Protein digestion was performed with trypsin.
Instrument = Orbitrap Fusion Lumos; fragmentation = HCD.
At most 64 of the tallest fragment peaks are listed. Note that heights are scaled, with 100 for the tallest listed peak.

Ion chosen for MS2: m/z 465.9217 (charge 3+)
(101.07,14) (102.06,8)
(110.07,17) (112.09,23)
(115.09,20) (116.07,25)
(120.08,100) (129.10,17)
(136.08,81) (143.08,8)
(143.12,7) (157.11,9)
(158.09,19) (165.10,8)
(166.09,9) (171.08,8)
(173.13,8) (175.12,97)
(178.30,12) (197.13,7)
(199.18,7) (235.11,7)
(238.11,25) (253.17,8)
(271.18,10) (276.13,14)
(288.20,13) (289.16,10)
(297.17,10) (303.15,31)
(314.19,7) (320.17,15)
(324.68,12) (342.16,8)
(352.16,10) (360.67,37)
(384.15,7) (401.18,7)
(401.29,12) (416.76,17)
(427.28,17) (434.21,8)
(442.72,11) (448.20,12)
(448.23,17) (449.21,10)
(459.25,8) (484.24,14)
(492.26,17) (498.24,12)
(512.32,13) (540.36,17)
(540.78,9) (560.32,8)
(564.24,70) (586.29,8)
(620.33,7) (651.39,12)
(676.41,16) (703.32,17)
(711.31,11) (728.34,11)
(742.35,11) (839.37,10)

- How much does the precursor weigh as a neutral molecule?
  Multiplying (m/z − 1.00728) by 3 gives a neutral mass of 1394.743 Da.

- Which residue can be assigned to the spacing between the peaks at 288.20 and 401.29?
  gap=113.09; residue=leucine or isoleucine (L/I); residue mass=113.08

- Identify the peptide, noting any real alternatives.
  RYREDFQLLR
Probability correct: 98%

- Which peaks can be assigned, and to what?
  175.12 is y1 | 288.20 is y2 | 401.29 is y3 | 676.41 is y5 | 620.33 is y9++ | 320.17 is b2 | 360.67 is b5++ | 434.21 is b6++ | 498.24 is b7++ | 157.11 is y1-H2O | 158.09 is y1-NH3 | 271.18 is y2-NH3 | 512.32 is y4-NH3 | 303.15 is b2-NH3 | 459.25 is b3-NH3 | 703.32 is b5-NH3 | 352.16 is b5-NH3++ | 276.13 is int. FQ | 401.18 is int. RED | 449.21 is int. YRE | 564.24 is int. YRED | 101.07 is imm(Q) | 102.06 is imm(E) | 112.09 is imm(R-NH3) | 120.08 is imm(F) | 136.08 is imm(Y)